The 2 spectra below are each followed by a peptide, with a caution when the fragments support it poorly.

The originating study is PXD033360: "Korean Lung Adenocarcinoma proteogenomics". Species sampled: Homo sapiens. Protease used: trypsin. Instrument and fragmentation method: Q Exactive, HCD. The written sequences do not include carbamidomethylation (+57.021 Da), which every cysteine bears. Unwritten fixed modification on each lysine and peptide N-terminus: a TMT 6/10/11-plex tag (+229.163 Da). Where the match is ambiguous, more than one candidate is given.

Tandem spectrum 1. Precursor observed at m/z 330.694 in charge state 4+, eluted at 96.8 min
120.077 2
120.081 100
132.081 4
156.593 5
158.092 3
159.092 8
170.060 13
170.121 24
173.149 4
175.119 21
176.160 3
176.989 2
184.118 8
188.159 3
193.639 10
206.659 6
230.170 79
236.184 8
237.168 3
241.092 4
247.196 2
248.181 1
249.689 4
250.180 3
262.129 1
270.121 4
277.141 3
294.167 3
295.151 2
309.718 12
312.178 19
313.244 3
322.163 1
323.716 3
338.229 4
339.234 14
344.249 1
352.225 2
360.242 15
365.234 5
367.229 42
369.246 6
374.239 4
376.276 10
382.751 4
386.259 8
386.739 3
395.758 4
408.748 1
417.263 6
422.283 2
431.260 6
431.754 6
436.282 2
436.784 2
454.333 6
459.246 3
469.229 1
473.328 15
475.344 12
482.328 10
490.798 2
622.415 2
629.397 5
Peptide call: RLFTNFHR
Estimated confidence: tentative, 60%
Not ruled out: RIFTNFHR, doubtful, 35%
Measured neutral mass: 1318.747 Da
Fragment assignments for the leading candidate: 120.081 imm. F | 156.593 y(2)++ | 158.092 y(1)-NH3 | 175.119 y(1) | 193.639 b(1)++ | 230.170 whole tag | 250.180 b(2)++ | 294.167 y(2)-H2O | 295.151 y(2)-NH3 | 312.178 y(2) | 323.716 b(3)++ | 365.234 b(4)-H2O++ | 374.239 b(4)++ | 431.260 b(5)++ | 459.246 y(3) | 482.328 b(2)-NH3 | 629.397 b(3)-NH3

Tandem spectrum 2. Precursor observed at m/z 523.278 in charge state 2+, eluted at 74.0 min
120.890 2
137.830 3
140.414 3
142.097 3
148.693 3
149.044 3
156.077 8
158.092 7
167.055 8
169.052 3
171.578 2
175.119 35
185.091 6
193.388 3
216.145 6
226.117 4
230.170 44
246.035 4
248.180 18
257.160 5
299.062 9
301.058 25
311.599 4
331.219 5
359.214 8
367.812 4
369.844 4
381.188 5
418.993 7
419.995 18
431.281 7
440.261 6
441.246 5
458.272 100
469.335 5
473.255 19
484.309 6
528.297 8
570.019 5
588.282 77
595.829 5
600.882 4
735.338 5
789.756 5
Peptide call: ENDPSVR
Estimated confidence: leaning, 65%
Not ruled out: another sequence or form, doubtful, 35%
Measured neutral mass: 1044.541 Da
Fragment assignments: 158.092 y(1)-NH3 | 175.119 y(1) | 185.091 int(PS) | 230.170 whole tag | 257.160 y(2)-NH3 | 331.219 a(1) | 359.214 b(1) | 440.261 y(4)-H2O | 441.246 y(4)-NH3 | 458.272 y(4) | 473.255 b(2) | 588.282 b(3)